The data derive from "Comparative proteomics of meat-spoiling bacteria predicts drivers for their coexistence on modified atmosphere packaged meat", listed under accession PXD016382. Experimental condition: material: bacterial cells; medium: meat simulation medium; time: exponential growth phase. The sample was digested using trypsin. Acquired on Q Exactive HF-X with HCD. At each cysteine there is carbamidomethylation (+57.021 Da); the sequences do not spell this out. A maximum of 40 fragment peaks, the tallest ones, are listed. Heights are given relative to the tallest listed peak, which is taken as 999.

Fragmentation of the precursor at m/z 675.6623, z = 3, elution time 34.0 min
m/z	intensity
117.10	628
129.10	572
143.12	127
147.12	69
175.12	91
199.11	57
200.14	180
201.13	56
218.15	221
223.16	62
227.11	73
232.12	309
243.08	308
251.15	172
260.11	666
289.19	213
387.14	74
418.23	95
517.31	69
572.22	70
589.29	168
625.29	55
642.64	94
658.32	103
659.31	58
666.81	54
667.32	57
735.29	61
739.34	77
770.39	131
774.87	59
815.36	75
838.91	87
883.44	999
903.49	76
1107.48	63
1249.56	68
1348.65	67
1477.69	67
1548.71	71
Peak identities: 883.44: y16^2 | 260.11: b2 | 232.12: a2 | 218.15: y2 | 289.19: y3 | 200.14: y2-18 | 589.29: y16^3 | 770.39: y14^2 | 418.23: y4 | 642.64: y17^3 | 903.49: y9 | 387.14: int(CPE) | 227.11: int(PE) | 572.22: int(PECGQ) | 517.31: y5 | 735.29: int(PECGQY) | 199.11: int(PE-28) | 201.13: y2-17
Best match: VCPECGQYKGETVVEAKA
Estimated probability: 90%
Error: +15.2 ppm
Share of listed intensity explained: 55%
Cleavages seen: 8 of 17
Taxon: Brochothrix thermosphacta